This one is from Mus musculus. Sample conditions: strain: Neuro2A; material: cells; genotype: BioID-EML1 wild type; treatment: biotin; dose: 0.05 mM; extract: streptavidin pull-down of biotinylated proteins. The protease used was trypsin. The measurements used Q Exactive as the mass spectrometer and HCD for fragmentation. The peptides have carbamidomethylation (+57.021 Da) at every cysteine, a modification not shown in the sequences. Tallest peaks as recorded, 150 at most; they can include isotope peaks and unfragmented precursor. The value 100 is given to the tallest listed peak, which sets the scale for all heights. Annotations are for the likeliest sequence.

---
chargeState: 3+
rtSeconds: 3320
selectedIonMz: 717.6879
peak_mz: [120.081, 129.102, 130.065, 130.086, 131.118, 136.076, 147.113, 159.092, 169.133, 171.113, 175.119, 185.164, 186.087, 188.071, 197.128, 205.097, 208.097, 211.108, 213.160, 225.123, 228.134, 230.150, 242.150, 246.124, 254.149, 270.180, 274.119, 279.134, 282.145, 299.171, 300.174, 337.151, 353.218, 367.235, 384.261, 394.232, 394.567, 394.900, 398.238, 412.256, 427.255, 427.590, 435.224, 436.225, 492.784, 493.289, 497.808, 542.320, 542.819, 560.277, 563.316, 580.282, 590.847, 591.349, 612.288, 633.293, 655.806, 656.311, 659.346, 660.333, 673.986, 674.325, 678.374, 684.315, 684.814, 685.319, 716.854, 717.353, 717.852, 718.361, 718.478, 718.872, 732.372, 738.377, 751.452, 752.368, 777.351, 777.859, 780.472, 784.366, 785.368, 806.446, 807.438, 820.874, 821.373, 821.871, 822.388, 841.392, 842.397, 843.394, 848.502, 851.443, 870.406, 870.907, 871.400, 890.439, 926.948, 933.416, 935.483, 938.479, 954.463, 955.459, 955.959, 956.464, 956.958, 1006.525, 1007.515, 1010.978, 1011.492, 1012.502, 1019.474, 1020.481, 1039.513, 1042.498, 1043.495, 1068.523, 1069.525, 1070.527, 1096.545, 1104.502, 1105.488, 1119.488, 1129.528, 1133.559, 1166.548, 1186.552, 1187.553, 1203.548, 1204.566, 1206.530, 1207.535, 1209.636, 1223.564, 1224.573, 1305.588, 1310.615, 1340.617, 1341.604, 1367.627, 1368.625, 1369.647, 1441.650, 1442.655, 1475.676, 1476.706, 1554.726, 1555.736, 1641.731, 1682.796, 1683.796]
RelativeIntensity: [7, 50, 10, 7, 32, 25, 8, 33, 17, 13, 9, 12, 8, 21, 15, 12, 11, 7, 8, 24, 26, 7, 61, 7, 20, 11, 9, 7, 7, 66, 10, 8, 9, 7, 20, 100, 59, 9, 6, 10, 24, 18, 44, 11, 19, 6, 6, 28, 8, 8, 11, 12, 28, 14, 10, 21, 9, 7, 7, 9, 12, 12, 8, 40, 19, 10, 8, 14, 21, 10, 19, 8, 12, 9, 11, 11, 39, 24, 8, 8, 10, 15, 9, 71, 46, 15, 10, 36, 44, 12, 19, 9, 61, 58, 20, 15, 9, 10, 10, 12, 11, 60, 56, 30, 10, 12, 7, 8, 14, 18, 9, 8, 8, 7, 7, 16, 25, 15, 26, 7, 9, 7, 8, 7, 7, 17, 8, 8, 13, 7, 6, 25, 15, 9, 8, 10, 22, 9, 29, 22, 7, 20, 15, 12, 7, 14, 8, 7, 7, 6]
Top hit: no confident match
Measured neutral mass: 2150.042 Da